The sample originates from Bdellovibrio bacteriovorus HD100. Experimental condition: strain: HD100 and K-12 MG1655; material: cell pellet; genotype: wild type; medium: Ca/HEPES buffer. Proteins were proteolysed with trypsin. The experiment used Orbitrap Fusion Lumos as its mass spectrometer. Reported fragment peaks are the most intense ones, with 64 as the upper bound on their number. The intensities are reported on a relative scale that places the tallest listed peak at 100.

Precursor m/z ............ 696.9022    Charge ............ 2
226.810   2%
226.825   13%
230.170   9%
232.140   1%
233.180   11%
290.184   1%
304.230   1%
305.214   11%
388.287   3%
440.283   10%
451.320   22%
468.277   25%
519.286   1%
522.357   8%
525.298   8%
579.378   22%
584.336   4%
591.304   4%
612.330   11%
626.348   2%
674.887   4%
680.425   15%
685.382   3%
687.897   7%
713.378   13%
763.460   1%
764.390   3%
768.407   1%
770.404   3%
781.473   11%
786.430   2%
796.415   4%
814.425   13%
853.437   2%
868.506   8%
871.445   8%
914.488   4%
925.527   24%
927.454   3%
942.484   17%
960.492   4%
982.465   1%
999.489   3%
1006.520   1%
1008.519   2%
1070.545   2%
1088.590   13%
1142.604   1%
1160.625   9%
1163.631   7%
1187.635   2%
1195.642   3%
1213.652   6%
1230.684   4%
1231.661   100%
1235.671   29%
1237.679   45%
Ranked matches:
1. (+304.21)-YGSTTGAK(+304.21) | 99%
Formula: C49[13C]14H103N11[15N]4O19; Mass error: -0.5 ppm; Backbone bonds with an ion: 7 of 7; Source protein: Uncharacterized protein (Bd3772, Q6MGZ3); Protein positions: 79-86; Taxon: Bdellovibrio bacteriovorus; Measured neutral mass: 1391.790 Da; Residues the ladder does not order: none
Interpreted peaks: 451.320: y(1); 522.357: y(2); 579.378: y(3); 680.425: y(4); 781.473: y(5); 868.506: y(6); 925.527: y(7); 468.277: b(1); 525.298: b(2); 612.330: b(3); 713.378: b(4); 814.425: b(5); 871.445: b(6); 942.484: b(7); 763.460: y(5)-18; 796.415: b(5)-18; 853.437: b(6)-18; 440.283: a(1); 584.336: a(3); 685.382: a(4); 786.430: a(5); 914.488: a(7); 687.897: precursor-18^2; 305.214: tag ion